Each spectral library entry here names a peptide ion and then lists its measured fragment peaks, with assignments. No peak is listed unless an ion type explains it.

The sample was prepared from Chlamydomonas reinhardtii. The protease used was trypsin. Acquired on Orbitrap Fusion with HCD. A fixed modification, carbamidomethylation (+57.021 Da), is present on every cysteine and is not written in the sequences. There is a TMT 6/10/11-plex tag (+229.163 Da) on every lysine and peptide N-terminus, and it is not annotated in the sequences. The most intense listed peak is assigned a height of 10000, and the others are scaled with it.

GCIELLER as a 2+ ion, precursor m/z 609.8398
mz 689.349 int 10000 id b4
mz 802.436 int 8811 id b5
mz 175.119 int 8524 id y1
mz 1044.557 int 5466 id b7
mz 915.521 int 5011 id b6
mz 230.171 int 3596 id cleaved tag
mz 530.333 int 2964 id y4
mz 447.222 int 2069 id b2
mz 560.307 int 1871 id b3
mz 601.333 int 1519 id prec-NH3++
mz 600.837 int 1386 id prec-H2O++
mz 932.489 int 1330 id y7
mz 287.134 int 1271 id y2-NH3
mz 659.374 int 1173 id y5
mz 661.356 int 1104 id a4
mz 772.455 int 930 id y6
mz 158.092 int 886 id y1-NH3
mz 532.314 int 849 id a3
mz 400.220 int 799 id y3-NH3
mz 287.191 int 738 id b1
mz 1016.563 int 699 id a7
mz 774.442 int 694 id a5
mz 304.163 int 575 id y2
mz 112.086 int 550 id imm(R-NH3)
mz 102.055 int 466 id imm(E)
mz 419.229 int 361 id a2
mz 784.419 int 340 id b5-H2O
Reliability: 99%

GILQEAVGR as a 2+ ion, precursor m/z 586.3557
mz 841.501 int 10000 id b6
mz 770.464 int 9462 id b5
mz 772.436 int 6950 id y7
mz 402.247 int 5166 id y4
mz 230.170 int 4735 id cleaved tag
mz 175.119 int 4531 id y1
mz 940.568 int 4458 id b7
mz 641.422 int 4245 id b4
mz 513.361 int 4072 id b3
mz 400.276 int 3761 id b2
mz 997.583 int 3592 id b8
mz 215.114 int 2910 id y2-NH3
mz 885.524 int 2513 id y8
mz 577.350 int 2349 id prec-H2O++
mz 659.349 int 2146 id y6
mz 287.193 int 1936 id b1
mz 372.280 int 1713 id a2
mz 158.093 int 1631 id y1-NH3
mz 314.183 int 1345 id y3-NH3
mz 531.289 int 1305 id y5
mz 232.141 int 1183 id y2
mz 112.086 int 911 id imm(R-NH3)
mz 813.508 int 747 id a6
mz 331.209 int 589 id y3
mz 258.108 int 455 id QE internal
mz 102.054 int 399 id imm(E)
mz 371.194 int 397 id LQE internal
mz 259.196 int 352 id a1
mz 613.427 int 333 id a4
mz 157.108 int 322 id y1-H2O
Reliability: 99%

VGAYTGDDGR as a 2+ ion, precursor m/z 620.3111
mz 232.141 int 10000 id y2
mz 1008.485 int 7854 id b8
mz 893.461 int 4957 id b7
mz 347.168 int 4914 id y3
mz 911.386 int 4767 id y9
mz 230.170 int 3740 id cleaved tag
mz 329.239 int 2044 id b1
mz 301.244 int 1890 id a1
mz 457.298 int 1656 id b3
mz 721.408 int 1255 id b5
mz 175.119 int 1196 id y1
mz 1065.493 int 1196 id b9
mz 611.311 int 1057 id prec-H2O++
mz 158.093 int 896 id y1-NH3
mz 386.260 int 766 id b2
mz 783.331 int 642 id y7
mz 778.432 int 620 id b6
mz 215.114 int 611 id y2-NH3
mz 854.368 int 547 id y8
mz 429.301 int 504 id a3
mz 112.087 int 465 id imm(R-NH3)
mz 330.139 int 462 id y3-NH3
mz 519.217 int 400 id y5
mz 136.075 int 334 id imm(Y)
mz 389.133 int 276 id TGDD internal
mz 462.193 int 272 id y4
mz 502.189 int 232 id y5-NH3
mz 990.462 int 213 id b8-H2O
mz 445.167 int 168 id y4-NH3
mz 274.105 int 157 id TGD internal
mz 1047.482 int 153 id b9-H2O
mz 693.415 int 147 id a5
mz 760.414 int 139 id b6-H2O
mz 288.084 int 132 id GDD internal
mz 265.118 int 118 id YT internal
mz 173.057 int 111 id GD internal
Reliability: 99%

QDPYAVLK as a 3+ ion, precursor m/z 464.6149
mz 489.360 int 10000 id y2
mz 376.276 int 7686 id y1
mz 473.257 int 7222 id b2
mz 570.309 int 5879 id b3
mz 804.411 int 5708 id b5
mz 733.373 int 4963 id b4
mz 136.076 int 4185 id imm(Y)
mz 588.429 int 3398 id y3
mz 659.467 int 2581 id y4
mz 705.379 int 1697 id a4
mz 776.416 int 1565 id a5
mz 230.170 int 969 id cleaved tag
mz 903.479 int 916 id b6
mz 358.229 int 875 id b1
mz 143.118 int 566 id AV-CO internal
mz 185.165 int 415 id VL-CO internal
mz 330.234 int 248 id y4++
mz 245.184 int 244 id y2++
mz 171.113 int 235 id AV internal
mz 875.485 int 227 id a6
mz 213.160 int 138 id VL internal
mz 822.527 int 132 id y5
mz 455.246 int 108 id b2-H2O
mz 542.309 int 102 id a3
Reliability: 99%

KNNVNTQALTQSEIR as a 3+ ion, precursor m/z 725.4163
mz 719.743 int 10000 id prec-NH3+++
mz 664.888 int 4330 id b8++
mz 917.508 int 4001 id y8
mz 629.372 int 3630 id b7++
mz 846.470 int 2748 id y7
mz 514.818 int 2709 id b5++
mz 733.381 int 2499 id y6
mz 719.421 int 2354 id prec-H2O+++
mz 408.262 int 2241 id b3++
mz 1260.660 int 2209 id y11
mz 230.170 int 2121 id cleaved tag
mz 288.203 int 2108 id y2
mz 1146.630 int 1908 id y10
mz 565.341 int 1800 id b6++
mz 175.119 int 1730 id y1
mz 457.797 int 1670 id b4++
mz 721.435 int 1509 id b9++
mz 1045.575 int 1473 id y9
mz 1000.551 int 1399 id b14++
mz 897.548 int 1249 id b4-NH3
mz 771.962 int 1231 id b10++
mz 944.531 int 1154 id b13++ isotope
mz 944.026 int 874 id b13++
mz 914.584 int 761 id b4
mz 504.277 int 684 id y4
mz 632.341 int 677 id y5
mz 620.854 int 613 id b7-NH3++
mz 992.045 int 571 id b14-NH3++
mz 656.378 int 568 id b8-NH3++
mz 351.241 int 473 id b2++
mz 763.452 int 468 id b10-NH3++
Reliability: 99%